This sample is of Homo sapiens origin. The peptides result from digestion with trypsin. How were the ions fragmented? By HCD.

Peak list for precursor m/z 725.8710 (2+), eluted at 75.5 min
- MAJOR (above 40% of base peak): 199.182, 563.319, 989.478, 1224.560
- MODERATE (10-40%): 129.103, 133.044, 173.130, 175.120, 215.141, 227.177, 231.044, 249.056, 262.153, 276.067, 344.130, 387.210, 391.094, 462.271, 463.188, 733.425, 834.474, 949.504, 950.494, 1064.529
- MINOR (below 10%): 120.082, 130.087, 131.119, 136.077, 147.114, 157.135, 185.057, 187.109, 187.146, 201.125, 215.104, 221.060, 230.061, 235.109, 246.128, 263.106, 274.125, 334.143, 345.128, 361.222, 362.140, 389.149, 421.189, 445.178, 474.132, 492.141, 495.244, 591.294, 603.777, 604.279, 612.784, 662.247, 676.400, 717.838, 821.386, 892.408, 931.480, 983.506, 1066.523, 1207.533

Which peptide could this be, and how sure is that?
IIC[Carbamidomethyl]DN[Deamidated]TGITTVSR
Conf.: 0.99

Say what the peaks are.
199.182 (a2) | 1224.560 (y11) | 563.319 (y5) | 133.044 (imm(C(cam))) | 733.425 (y7) | 227.177 (b2) | 1064.529 (y10) | 834.474 (y8) | 949.504 (y9) | 276.067 (internal C[Carbamidomethyl]D) | 462.271 (y4) | 391.094 (internal C[Carbamidomethyl]DN[Deamidated]) | 262.153 (y2) | 175.120 (y1) | 173.130 (internal TV-CO) | 387.210 (b3) | 215.141 (internal IT) | 274.125 (internal IC[Carbamidomethyl]) | 612.784 (y11^2+) | 676.400 (y6) | 361.222 (y3) | 603.777 (y11-H2O^2+) | 492.141 (internal C[Carbamidomethyl]DN[Deamidated]T) | 389.149 (internal IC[Carbamidomethyl]D) | 201.125 (internal TV) | 187.109 (internal VS) | 1207.533 (y11-NH3) | 187.146 (internal IT-CO) | 246.128 (internal IC[Carbamidomethyl]-CO)

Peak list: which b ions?
b2 and b3.

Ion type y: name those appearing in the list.
y1, y2, y3, y4, y5, y6, y7, y8, y9, y10 and y11.

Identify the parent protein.
Eosinophil peroxidase (EPX, P11678), residues 674 to 686.

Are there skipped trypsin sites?
Zero.